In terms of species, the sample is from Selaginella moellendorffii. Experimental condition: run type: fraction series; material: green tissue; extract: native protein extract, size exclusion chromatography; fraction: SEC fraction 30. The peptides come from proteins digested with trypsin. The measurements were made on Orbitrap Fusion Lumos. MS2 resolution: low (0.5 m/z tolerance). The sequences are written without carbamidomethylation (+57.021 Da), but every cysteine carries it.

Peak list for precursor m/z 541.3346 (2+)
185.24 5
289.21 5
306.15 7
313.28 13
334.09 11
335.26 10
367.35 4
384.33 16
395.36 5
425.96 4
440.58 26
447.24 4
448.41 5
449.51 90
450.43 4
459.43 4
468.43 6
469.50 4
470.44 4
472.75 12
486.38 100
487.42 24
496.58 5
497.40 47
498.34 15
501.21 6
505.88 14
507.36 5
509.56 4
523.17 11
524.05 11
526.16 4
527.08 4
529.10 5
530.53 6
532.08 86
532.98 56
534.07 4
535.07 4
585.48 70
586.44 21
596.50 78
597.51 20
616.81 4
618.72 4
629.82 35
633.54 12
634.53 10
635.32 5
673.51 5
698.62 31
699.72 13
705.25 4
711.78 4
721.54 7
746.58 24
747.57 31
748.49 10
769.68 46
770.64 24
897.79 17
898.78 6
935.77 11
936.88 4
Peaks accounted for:
y4	486.38
y5	585.48
y6	698.62
y7	769.68
y8	897.79
y8^2	449.51
y9^2	505.88
b2	185.24
b3	313.28
b4	384.33
b5	497.40
b6	596.50
b9	935.77
y4-18	468.43
y8-18^2	440.58
b4-17	367.35
parent-18^2	532.08
y4+i	487.42
b5+i	498.34
y5+i	586.44
b6+i	597.51
y6+i	699.72
y7+i	770.64
y8+i	898.78
b9+i	936.88
Peptide matches: {"ALQALVPELK": "secure"}
Modified residues: none
Formula: C50H88N12O14
Intensity explained: 69%
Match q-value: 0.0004
From protein: Malate dehydrogenase (SELMODRAFT_133168, D8T6P0)
Location: 323-332
Protein's organism: Selaginella moellendorffii
Precursor neutral mass: 1080.655 Da